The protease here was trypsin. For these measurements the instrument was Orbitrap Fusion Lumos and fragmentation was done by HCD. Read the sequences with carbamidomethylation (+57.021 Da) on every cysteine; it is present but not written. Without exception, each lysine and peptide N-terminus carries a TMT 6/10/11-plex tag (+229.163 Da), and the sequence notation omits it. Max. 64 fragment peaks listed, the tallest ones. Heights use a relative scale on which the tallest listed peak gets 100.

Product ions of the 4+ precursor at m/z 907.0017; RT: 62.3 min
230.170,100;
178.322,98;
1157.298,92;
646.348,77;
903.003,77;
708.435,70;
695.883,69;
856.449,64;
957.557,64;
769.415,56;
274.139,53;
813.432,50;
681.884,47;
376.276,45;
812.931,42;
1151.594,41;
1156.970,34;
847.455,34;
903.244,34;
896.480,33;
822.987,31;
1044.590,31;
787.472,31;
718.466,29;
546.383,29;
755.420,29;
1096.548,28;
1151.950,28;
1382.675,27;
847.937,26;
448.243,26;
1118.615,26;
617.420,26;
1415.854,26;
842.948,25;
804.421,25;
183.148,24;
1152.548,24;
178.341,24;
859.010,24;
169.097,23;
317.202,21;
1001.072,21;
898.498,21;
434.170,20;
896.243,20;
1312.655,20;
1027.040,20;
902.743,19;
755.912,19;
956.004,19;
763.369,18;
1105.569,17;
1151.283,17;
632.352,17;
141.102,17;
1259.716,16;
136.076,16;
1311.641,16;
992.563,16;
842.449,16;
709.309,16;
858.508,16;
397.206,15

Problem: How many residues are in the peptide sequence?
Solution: 26 residues.

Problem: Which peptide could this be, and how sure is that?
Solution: SMWEKGNVFSSPTAAGTPNKETAGLK
Confidence in the match: 99%

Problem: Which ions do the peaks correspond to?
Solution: tag ion at 230.17 | b1 at 317.20 | y1 at 376.28 | b2 at 448.24 | y3 at 546.38 | y4 at 617.42 | b7 2+ at 646.35 | b8 2+ at 695.88 | y9 2+ at 708.44 | y5 at 718.47 | b4 at 763.37 | b9 2+ at 769.42 | y11 2+ at 787.47 | b10-NH3 2+ at 804.42 | b10 2+ at 812.93 | b10 2+ 13C at 813.43 | y12 2+ at 822.99 | b11-NH3 2+ at 847.94 | b11 2+ at 856.45 | y13 2+ at 858.51 | y13 2+ 13C at 859.01 | prec-NH3 4+ at 902.74 | y15 2+ at 957.56 | y16-NH3 2+ at 992.56 | y16 2+ at 1001.07 | y17 2+ at 1044.59 | b17 2+ at 1105.57 | y9 at 1415.85

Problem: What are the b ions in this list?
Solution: b1, b2, b4, b7, b8, b9, b10, b11 and b17.

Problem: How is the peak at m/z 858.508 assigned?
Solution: mz=858.508; ion=y13 2+; description=the last 13 residues (AAGTPNKETAGLK), charge 2+